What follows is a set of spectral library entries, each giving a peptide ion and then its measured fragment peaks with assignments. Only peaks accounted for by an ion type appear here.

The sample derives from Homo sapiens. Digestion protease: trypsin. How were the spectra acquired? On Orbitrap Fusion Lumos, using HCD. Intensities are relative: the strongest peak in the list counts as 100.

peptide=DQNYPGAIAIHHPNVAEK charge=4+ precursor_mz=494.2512
110.071 : 15 [Imm-H]
129.066 : 4 [internal-GA]
129.102 : 8 [y1-18]
130.086 : 7 [y1-17]
136.076 : 21 [Imm-Y]
147.113 : 11 [y1]
155.082 : 4 [internal-PG]
157.134 : 10 [internal-AI-28]
185.128 : 4 [internal-AI]
226.082 : 11 [b2-18]
226.119 : 8 [internal-PGA]
227.066 : 21 [b2-17]
244.093 : 50 [b2]
250.119 : 59 [internal-NY-28]
251.150 : 10 [internal-IH]
258.145 : 5 [y2-18]
275.125 : 9 [internal-HH]
276.155 : 6 [y2]
278.113 : 16 [internal-NY]
311.172 : 5 [internal-PNV]
313.187 : 4 [internal-GAIA]
322.187 : 14 [internal-AIH]
329.182 : 22 [y6(2+)]
339.203 : 4 [internal-PGAI]
341.109 : 9 [b3-17]
347.192 : 7 [y3]
358.136 : 24 [b3]
372.537 : 10 [y10(3+)]
388.209 : 3 [internal-IHH]
397.711 : 11 [y7(2+)]
410.231 : 17 [y11(3+)]
433.910 : 6 [y12(3+)]
435.271 : 3 [internal-IAIH]
446.261 : 4 [y4]
452.917 : 7 [y13(3+)]
459.246 : 9 [internal-AIHH]
465.494 : 3 [y17(4+)]
466.241 : 40 [y8(2+)]
485.268 : 84 [y14(3+)]
489.995 : 22 [precursor-17(4+)]
490.245 : 23 [precursor-17(4+) isotope]
504.172 : 7 [b4-17]
521.199 : 27 [b4]
522.783 : 24 [y9(2+)]
539.623 : 26 [y15(3+)]
558.301 : 100 [y10(2+)]
577.637 : 9 [y16(3+)]
614.843 : 40 [y11(2+)]
650.362 : 13 [y12(2+)]
657.356 : 50 [y6]
658.247 : 4 [b6-17]
659.318 : 3 [b12(2+)]
675.273 : 10 [b6]
678.872 : 39 [y13(2+)]
727.399 : 95 [y14(2+)]
729.283 : 12 [b7-17]
746.310 : 24 [b7]
776.405 : 9 [y7-18]
794.415 : 30 [y7]
931.473 : 13 [y8]
1044.556 : 3 [y9]
1115.593 : 5 [y10]
Estimated probability: 99%

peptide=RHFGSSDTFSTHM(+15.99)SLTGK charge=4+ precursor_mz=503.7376
110.071 : 21 [Imm-H]
120.081 : 99 [Imm-F]
129.102 : 30 [y1-18]
130.086 : 16 [y1-17]
204.134 : 20 [y2]
221.121 : 18 [b3(2+)]
277.141 : 10 [b2-17]
284.143 : 13 [b5-18(2+)]
294.167 : 86 [b2]
305.181 : 20 [y3]
327.660 : 13 [b6-18(2+)]
385.173 : 12 [b7-18(2+)]
394.177 : 19 [b7(2+)]
444.701 : 28 [b8(2+)]
487.738 : 35 [precursor-64(4+)]
498.257 : 19 [b4]
499.234 : 27 [precursor-18(4+)]
499.485 : 100 [precursor-17(4+)]
499.734 : 46 [precursor-17(4+) isotope]
552.747 : 13 [b10-18(2+)]
562.773 : 33 [y10(2+)]
573.592 : 20 [y16(3+)]
581.297 : 16 [y11-64(2+)]
588.334 : 15 [y6-64]
613.296 : 22 [y11(2+)]
638.811 : 12 [y12-64(2+)]
652.332 : 23 [y6]
670.809 : 23 [y12(2+)]
757.843 : 12 [y14(2+)]
787.347 : 28 [b7]
888.396 : 15 [b8]
1342.583 : 13 [b12-18]
Estimated probability: 99%

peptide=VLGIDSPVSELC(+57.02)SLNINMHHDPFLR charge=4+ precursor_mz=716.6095
110.071 : 25 [Imm-H]
120.081 : 36 [Imm-F]
175.119 : 24 [y1]
185.165 : 100 [a2]
213.159 : 68 [b2]
270.181 : 24 [b3]
284.160 : 11 [internal-SPV]
429.230 : 17 [internal-VSEL]
532.324 : 49 [y4]
585.277 : 41 [y14(3+)]
697.342 : 19 [y11(2+)]
760.372 : 20 [y19(3+)]
760.707 : 35 [y19(3+) isotope]
766.405 : 16 [y6-18]
781.445 : 12 [b8]
789.386 : 13 [y20(3+)]
797.401 : 24 [y13(2+)]
797.902 : 27 [y13(2+) isotope]
827.724 : 23 [y21(3+)]
877.416 : 76 [y14(2+)]
884.426 : 100 [y23(3+)]
933.959 : 19 [y15(2+)]
934.456 : 35 [y15(2+) isotope]
997.518 : 26 [b10]
998.477 : 22 [y16(2+)]
1041.994 : 25 [y17(2+)]
1140.054 : 19 [y19(2+)]
Estimated probability: 99%